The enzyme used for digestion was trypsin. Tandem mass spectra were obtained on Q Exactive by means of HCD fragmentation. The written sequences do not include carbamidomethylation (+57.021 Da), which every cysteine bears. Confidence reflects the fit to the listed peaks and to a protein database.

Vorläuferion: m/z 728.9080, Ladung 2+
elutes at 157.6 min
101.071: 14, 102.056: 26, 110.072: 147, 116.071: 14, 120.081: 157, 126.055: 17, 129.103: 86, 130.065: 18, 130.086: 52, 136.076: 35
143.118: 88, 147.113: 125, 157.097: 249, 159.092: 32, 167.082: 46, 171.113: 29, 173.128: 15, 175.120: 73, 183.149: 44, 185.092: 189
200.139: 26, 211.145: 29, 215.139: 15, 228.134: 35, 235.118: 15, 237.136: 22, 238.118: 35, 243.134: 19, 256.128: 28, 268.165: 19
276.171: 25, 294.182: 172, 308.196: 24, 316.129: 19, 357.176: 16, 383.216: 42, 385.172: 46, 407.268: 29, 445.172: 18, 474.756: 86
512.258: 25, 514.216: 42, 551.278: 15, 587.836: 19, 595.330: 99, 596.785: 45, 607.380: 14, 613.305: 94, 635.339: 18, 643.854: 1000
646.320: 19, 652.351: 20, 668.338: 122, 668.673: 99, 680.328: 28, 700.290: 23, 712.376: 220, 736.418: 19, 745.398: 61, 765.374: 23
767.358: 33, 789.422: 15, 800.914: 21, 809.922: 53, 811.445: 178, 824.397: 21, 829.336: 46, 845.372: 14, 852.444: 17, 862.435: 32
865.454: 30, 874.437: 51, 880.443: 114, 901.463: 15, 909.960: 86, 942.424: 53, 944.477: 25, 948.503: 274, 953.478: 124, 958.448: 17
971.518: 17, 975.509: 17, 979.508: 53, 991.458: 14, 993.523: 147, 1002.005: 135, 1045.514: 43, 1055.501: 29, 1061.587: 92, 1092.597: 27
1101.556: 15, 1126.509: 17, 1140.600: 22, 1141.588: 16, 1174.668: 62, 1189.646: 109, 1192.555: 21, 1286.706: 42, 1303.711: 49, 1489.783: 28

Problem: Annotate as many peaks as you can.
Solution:
immonium E	102.056
immonium F	120.081
y1-H2O	129.103
y1-NH3	130.086
a2	143.118
y1	147.113
b2	171.113
b3	268.165
y2-H2O	276.171
y2	294.182
internal LPP	308.196
internal INE	357.176
y3	407.268
y10++	595.330
y5	607.380
y11-NH3++	635.339
y11++	643.854
internal PPINEE	680.328
y6	736.418
y7	865.454
y8	979.508
y9	1092.597
y10	1189.646
y11	1286.706

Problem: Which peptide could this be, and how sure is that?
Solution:
- GLPPINEESIIFK [0.99]

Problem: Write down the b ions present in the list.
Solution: b2 and b3.

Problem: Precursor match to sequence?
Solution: Using the theoretical m/z of 728.9059, one obtains an error of +2.8 ppm.